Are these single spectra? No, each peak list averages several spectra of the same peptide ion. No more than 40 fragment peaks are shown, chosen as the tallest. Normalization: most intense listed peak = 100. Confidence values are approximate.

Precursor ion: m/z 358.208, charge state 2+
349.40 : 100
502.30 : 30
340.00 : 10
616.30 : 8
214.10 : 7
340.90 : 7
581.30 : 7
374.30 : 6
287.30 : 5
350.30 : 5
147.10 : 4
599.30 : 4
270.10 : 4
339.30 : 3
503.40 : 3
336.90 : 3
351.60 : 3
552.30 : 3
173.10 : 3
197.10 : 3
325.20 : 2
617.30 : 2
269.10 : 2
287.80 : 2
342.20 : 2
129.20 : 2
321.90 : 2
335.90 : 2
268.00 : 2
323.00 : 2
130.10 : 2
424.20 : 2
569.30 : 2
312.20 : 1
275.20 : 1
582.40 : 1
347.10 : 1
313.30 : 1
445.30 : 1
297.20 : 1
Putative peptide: VNGAVQK
Confidence in the match: firm
Modifications: none; Calculated mass: 714.4024 Da
Fragment assignments: 349.40 is precursor-H2O++; 502.30 is y5; 616.30 is y6; 214.10 is b2; 374.30 is y3; 147.10 is y1; 599.30 is y6-NH3; 503.40 is y5 iso1; 552.30 is b6-NH3; 197.10 is b2-NH3; 325.20 is b4-NH3; 617.30 is y6 iso1; 342.20 is b4; 569.30 is b6; 275.20 is y2

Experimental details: The analysed material came from Schizosaccharomyces pombe. Fragmentation | CID. Low-resolution MS/MS; allow 0.5 m/z on fragment masses.